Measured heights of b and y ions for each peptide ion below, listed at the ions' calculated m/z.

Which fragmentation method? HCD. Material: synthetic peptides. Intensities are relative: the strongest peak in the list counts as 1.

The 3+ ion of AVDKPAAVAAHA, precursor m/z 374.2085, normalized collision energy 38
(171.113,0.176) = b2
(227.114,1.000) = y2
(256.147,0.031) = b5^2
(298.151,0.312) = y3
(354.195,0.085) = y8^2
(369.188,0.329) = y4
(418.243,0.047) = y9^2
(468.257,0.153) = y5
(511.287,0.031) = b5
(539.294,0.156) = y6
(582.325,0.042) = b6
(610.331,0.167) = y7
(653.362,0.046) = b7
(707.383,0.185) = y8

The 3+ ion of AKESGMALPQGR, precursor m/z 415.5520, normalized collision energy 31
(175.119,0.081) = y1
(200.139,0.021) = b2
(229.130,0.269) = y4^2
(232.140,0.047) = y2
(285.672,0.009) = y5^2
(302.642,0.004) = b6^2
(329.182,0.017) = b3
(360.199,0.127) = y3
(386.710,0.004) = y7^2
(416.214,0.029) = b4
(457.252,1.000) = y4
(473.235,0.019) = b5
(507.258,0.003) = b10^2
(570.336,0.037) = y5
(604.276,0.103) = b6
(641.373,0.033) = y6
(675.313,0.210) = b7
(788.397,0.014) = b8
(829.435,0.004) = y8

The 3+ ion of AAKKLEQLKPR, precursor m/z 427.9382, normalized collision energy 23
(143.081,0.136) = b2
(175.119,0.094) = y1
(272.172,0.165) = y2
(321.203,0.060) = b6^2
(321.208,0.060) = y5^2
(385.730,0.106) = y6^2
(400.267,0.152) = y3
(441.774,0.075) = b8^2
(442.272,0.301) = y7^2
(505.821,0.100) = b9^2
(506.319,1.000) = y8^2
(513.351,0.121) = y4
(570.367,0.711) = y9^2
(605.885,0.182) = y10^2
(641.398,0.143) = b6
(641.409,0.143) = y5

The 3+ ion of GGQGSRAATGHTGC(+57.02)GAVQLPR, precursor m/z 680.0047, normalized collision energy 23
(175.119,0.041) = y1
(272.172,0.239) = y2
(385.256,0.093) = y3
(450.740,0.049) = y8^2
(490.736,0.861) = b11^2
(513.314,0.251) = y4
(529.774,0.252) = y10^2
(541.260,1.000) = b12^2
(569.771,0.419) = b13^2
(598.304,0.158) = y11^2
(612.383,0.223) = y5
(626.814,0.117) = y12^2
(649.786,0.511) = b14^2
(677.338,0.130) = y13^2
(678.297,0.200) = b15^2
(683.420,0.134) = y6
(713.816,0.294) = b16^2
(740.441,0.417) = y7
(748.375,0.054) = y15^2
(763.350,0.281) = b17^2
(786.385,0.064) = b9
(827.379,0.209) = b18^2
(843.407,0.273) = b10
(883.921,0.274) = b19^2
(900.472,0.323) = y8
(957.493,0.703) = y9
(980.466,0.252) = b11
(1058.541,0.609) = y10

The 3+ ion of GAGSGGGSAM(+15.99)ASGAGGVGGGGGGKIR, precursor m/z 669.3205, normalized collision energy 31
(129.066,0.213) = b2
(175.119,0.095) = y1
(186.087,0.121) = b3
(273.119,0.159) = b4
(322.696,0.110) = y7^2
(330.141,0.092) = b5
(351.206,0.134) = y8^2
(379.717,0.470) = y9^2
(429.251,0.123) = y10^2
(457.762,0.101) = y11^2
(486.273,0.105) = y12^2
(521.791,0.056) = y13^2
(550.302,0.150) = y14^2
(593.818,0.177) = y15^2
(629.337,0.284) = y16^2
(644.384,0.109) = y7
(701.405,0.161) = y8
(702.854,0.233) = y17^2
(738.373,0.287) = y18^2
(758.427,1.000) = y9
(781.889,0.240) = y19^2
(810.400,0.269) = y20^2
(838.910,0.538) = y21^2
(867.421,0.652) = y22^2
(910.937,0.183) = y23^2
(914.517,0.133) = y11
(939.448,0.235) = y24^2
(971.538,0.225) = y12
(1099.597,0.082) = y14
(1149.459,0.135) = b16
(1186.629,0.085) = y15

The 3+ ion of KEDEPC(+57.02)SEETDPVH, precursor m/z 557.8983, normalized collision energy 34
(156.077,1.000) = y1
(176.603,0.013) = y3^2
(234.116,0.009) = y4^2
(251.611,0.009) = b4^2
(255.145,0.097) = y2
(258.145,0.057) = b2
(284.640,0.023) = y5^2
(300.137,0.028) = b5^2
(352.198,0.845) = y3
(373.172,0.100) = b3
(380.153,0.008) = b6^2
(423.669,0.008) = b7^2
(467.225,0.181) = y4
(488.190,0.006) = b8^2
(502.214,0.589) = b4
(552.711,0.004) = b9^2
(568.273,0.274) = y5
(585.740,0.026) = y10^2
(599.267,0.112) = b5
(697.315,0.220) = y6
(759.298,0.125) = b6
(826.358,0.070) = y7
(846.330,0.077) = b7
(913.390,0.112) = y8
(975.372,0.062) = b8
(1073.420,0.008) = y9
(1104.415,0.019) = b9
(1320.490,0.005) = b11

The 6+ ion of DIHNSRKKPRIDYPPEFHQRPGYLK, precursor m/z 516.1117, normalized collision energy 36
(147.113,0.986) = y1
(229.118,0.175) = b2
(260.197,0.226) = y2
(289.171,0.034) = y5^2
(333.523,0.339) = y8^3
(362.180,0.033) = b6^2
(366.177,0.120) = b3
(367.221,0.034) = y6^2
(382.545,0.356) = y9^3
(411.571,0.715) = b10^3
(425.560,0.034) = y10^3
(431.251,0.369) = y7^2
(449.265,0.141) = b11^3
(480.282,0.045) = y4
(487.608,1.000) = b12^3
(490.261,0.167) = y12^3
(490.275,0.167) = b8^2
(499.780,0.717) = y8^2
(541.962,0.810) = b13^3
(573.314,0.501) = y9^2
(574.313,0.721) = b14^3
(577.334,0.186) = y5
(606.664,0.078) = b15^3
(616.852,0.377) = b10^2
(637.836,0.208) = y10^2
(649.678,0.112) = b16^3
(686.362,0.527) = y11^2
(730.908,0.186) = b12^2
(734.888,0.153) = y12^2
(812.439,0.244) = b13^2
(816.420,0.085) = y13^2
(860.966,0.063) = b14^2
(861.494,0.172) = y7
(974.013,0.108) = b16^2

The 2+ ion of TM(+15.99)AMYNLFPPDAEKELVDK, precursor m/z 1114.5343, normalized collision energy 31
(147.113,0.019) = y1
(249.090,0.125) = b2
(262.140,0.083) = y2
(320.127,0.339) = b3
(361.208,0.062) = y3
(451.168,0.174) = b4
(474.292,0.051) = y4
(603.335,0.022) = y5
(614.231,0.042) = b5
(620.825,0.040) = y11^2
(728.274,0.055) = b6
(731.430,0.043) = y6
(813.371,0.016) = b14^2
(841.358,0.186) = b7
(931.509,0.077) = y8
(988.427,0.078) = b8
(1046.536,0.045) = y9
(1143.589,0.086) = y10
(1240.642,1.000) = y11
(1387.710,0.201) = y12
(1500.794,0.046) = y13
(1614.837,0.053) = y14

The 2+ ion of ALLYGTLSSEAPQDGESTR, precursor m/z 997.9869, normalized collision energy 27
(175.119,0.040) = y1
(185.128,0.178) = b2
(276.167,0.021) = y2
(298.213,0.302) = b3
(363.199,0.091) = y3
(461.276,0.052) = b4
(492.241,0.027) = y4
(518.297,0.054) = b5
(549.263,0.172) = y5
(619.345,0.125) = b6
(664.290,0.090) = y6
(732.429,0.077) = b7
(792.348,0.032) = y7
(819.461,0.040) = b8
(849.384,0.129) = y16^2
(889.401,1.000) = y8
(905.926,0.063) = y17^2
(960.438,0.426) = y9
(1035.536,0.036) = b10
(1089.481,0.199) = y10
(1106.573,0.074) = b11
(1176.513,0.396) = y11
(1263.545,0.672) = y12
(1376.629,0.254) = y13
(1477.677,0.110) = y14
(1534.698,0.291) = y15
(1697.761,0.099) = y16

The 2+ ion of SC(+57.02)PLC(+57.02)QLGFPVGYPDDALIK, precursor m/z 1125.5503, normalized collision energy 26
(147.113,0.018) = y1
(248.070,0.051) = b2
(260.197,0.068) = y2
(373.281,0.022) = y3
(444.318,0.058) = y4
(458.207,0.059) = b4
(559.345,0.024) = y5
(618.237,0.075) = b5
(746.296,0.062) = b6
(771.425,0.360) = y7
(859.380,0.211) = b7
(896.951,0.049) = y16^2
(916.402,0.079) = b8
(934.488,0.055) = y8
(991.509,0.274) = y9
(1002.019,0.749) = y18^2
(1063.470,0.396) = b9
(1187.631,1.000) = y11
(1259.591,0.116) = b11
(1334.699,0.136) = y12
(1391.721,0.348) = y13
(1479.676,0.065) = b13
(1504.805,0.092) = y14

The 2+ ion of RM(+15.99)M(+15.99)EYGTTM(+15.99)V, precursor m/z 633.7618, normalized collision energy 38
(118.086,0.109) = y1
(265.122,0.792) = y2
(304.144,0.095) = b2
(366.169,0.204) = y3
(400.657,0.115) = b6^2
(451.179,0.151) = b3
(451.181,0.151) = b7^2
(580.222,1.000) = b4
(743.285,0.594) = b5
(800.307,0.508) = b6
(901.354,0.310) = b7
(1002.402,0.168) = b8

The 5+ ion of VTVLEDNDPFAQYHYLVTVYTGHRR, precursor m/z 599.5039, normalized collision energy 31
(175.119,0.137) = y1
(201.123,0.266) = b2
(300.192,0.096) = b3
(413.276,0.089) = b4
(444.744,0.027) = y7^2
(495.267,0.084) = y8^2
(501.272,0.075) = y12^3
(525.300,0.026) = y4
(542.318,0.060) = b5
(544.802,0.107) = y9^2
(555.627,0.096) = y13^3
(598.313,0.071) = y14^3
(601.344,0.185) = y10^2
(621.992,0.534) = y15^3
(626.348,0.020) = y5
(657.345,0.044) = b6
(671.015,0.387) = y16^3
(682.875,0.263) = y11^2
(703.366,1.000) = y17^3
(741.708,0.056) = y18^3
(751.405,0.309) = y12^2
(771.388,0.046) = b7
(818.065,0.031) = y20^3
(832.936,0.274) = y13^2
(886.415,0.047) = b8
(896.966,0.155) = y14^2
(932.484,0.249) = y15^2
(989.528,0.021) = y8
(1006.018,0.110) = y16^2
(1054.545,0.090) = y17^2